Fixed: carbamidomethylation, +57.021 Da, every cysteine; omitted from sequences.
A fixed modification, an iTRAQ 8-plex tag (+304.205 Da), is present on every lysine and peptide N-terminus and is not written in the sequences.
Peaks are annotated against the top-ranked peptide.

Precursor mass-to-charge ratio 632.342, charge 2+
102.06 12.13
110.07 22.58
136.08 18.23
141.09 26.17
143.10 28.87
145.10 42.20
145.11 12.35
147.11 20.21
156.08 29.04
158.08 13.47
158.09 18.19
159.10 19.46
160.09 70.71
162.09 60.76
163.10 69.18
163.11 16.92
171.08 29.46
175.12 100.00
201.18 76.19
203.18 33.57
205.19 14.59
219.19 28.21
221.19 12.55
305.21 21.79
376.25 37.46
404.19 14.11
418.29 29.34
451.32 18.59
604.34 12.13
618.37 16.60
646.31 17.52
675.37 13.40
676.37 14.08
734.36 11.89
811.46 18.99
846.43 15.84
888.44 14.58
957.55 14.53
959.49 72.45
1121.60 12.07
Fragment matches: 175.12 [y(1) +R], 404.19 [y(3) +ND], 646.31 [y(5) +LE], 888.44 [y(7) +LE], 376.25 [b(1) +A], 618.37 [b(3) +LE], 158.09 [y(1)-17], 102.06 [imm E]
Candidate sequences:
1. ALELENDR 98%
PTMs: only the fixed ones
Formula: C46[13C]7H90N15[15N]O19
Intensity explained: 20%
Bond coverage: 4 of 7
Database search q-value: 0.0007
Observed mass: 1262.669 Da
Order not shown by the fragments: L2-E3, L4-E5, N6-D7

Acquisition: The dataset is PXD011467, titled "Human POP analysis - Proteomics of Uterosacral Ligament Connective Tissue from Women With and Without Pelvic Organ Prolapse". Organism: Homo sapiens. Enzyme: trypsin. Run on Q Exactive.